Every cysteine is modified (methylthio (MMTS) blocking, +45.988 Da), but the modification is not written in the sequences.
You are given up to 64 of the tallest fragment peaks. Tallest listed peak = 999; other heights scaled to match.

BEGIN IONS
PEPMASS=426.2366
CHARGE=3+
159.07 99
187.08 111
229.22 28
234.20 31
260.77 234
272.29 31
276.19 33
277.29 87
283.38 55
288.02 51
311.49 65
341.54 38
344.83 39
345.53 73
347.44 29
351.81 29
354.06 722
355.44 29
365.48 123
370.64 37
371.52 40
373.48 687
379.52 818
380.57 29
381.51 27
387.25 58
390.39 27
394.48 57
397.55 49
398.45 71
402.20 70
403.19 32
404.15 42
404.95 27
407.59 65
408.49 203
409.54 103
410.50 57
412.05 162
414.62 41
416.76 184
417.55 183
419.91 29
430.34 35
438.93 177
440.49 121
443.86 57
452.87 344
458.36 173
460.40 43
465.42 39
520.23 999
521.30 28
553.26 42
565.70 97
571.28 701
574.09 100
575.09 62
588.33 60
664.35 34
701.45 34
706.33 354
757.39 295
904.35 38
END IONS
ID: KEISLWFPEK (confidence 0.99)
Mods: none
Calculated mass: 1275.6863 Da
Mass error: +1.3 ppm
Matched intensity: 58%
Source protein: Nucleoside diphosphate kinase (BEMITA_LOCUS9747, A0A9P0AE04)
Position in protein: 129-138
Organism: Bemisia tabaci
Residues the ladder does not order: K1-S4, E9-K10
What each peak is: y2+ +EK = 276.19 | y3++ +P = 187.08 | y4+ +F = 520.23 | y4++ = 260.77 | y5+ +W = 706.33 | y5++ = 354.06 | b4+ = 458.36 | b5+ +L = 571.28 | b6+ +W = 757.39 | b6++ = 379.52 | b7++ +F = 452.87 | b5-H2O++ = 277.29 | b9++ or y9-H2O++ = 565.70 | Imm-W = 159.07 | y4+ iso1 = 521.30

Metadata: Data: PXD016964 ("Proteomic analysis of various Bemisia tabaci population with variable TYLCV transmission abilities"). The sample is from Bemisia tabaci. Conditions of this sample: material: whole adult insects; medium: cotton seedlings. For digestion, trypsin was used. The instrument was LTQ Orbitrap Velos. Fragments were measured at unit resolution, so match them within 0.5 m/z.